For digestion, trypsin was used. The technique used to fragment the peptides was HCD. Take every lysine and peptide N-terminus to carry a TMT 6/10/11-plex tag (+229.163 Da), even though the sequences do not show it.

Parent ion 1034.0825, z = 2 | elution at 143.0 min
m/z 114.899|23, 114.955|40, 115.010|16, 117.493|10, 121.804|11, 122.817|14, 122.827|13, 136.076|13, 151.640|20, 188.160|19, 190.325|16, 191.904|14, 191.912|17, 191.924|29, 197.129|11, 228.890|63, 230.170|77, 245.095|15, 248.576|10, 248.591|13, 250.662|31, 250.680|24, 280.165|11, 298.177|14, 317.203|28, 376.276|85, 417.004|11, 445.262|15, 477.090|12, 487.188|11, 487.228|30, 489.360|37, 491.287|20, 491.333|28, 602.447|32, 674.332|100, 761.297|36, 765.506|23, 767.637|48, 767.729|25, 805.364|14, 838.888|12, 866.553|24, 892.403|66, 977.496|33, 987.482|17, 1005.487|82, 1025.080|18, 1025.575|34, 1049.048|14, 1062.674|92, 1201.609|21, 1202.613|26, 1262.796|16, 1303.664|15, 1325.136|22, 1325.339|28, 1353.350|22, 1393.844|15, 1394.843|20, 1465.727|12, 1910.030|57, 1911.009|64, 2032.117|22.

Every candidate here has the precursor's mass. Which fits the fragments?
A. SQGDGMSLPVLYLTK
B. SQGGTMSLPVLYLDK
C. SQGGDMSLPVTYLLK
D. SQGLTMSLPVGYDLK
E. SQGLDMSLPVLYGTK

(C)
Totals of matched b and y ions: 12 for A, 3 for B, 16 for C, 4 for D and 3 for E.

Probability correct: 99%
Peak assignments:
immonium Y: 136.076
internal-PV: 197.129
intact tag: 230.170
internal-SLP-H2O: 280.165
internal-SLP: 298.177
b1: 317.203
y1: 376.276
b2: 445.262
y2: 489.360
internal-TYLL: 491.287
y3: 602.447
b5: 674.332
y4: 765.506
b6: 805.364
y5: 866.553
b7: 892.403
a8: 977.496
b8-H2O: 987.482
b8: 1005.487
parent-H2O++: 1025.080
parent-NH3++: 1025.575
y7: 1062.674
b10: 1201.609
b10 iso1: 1202.613
y9: 1262.796
y10: 1393.844
y10 iso1: 1394.843
b12: 1465.727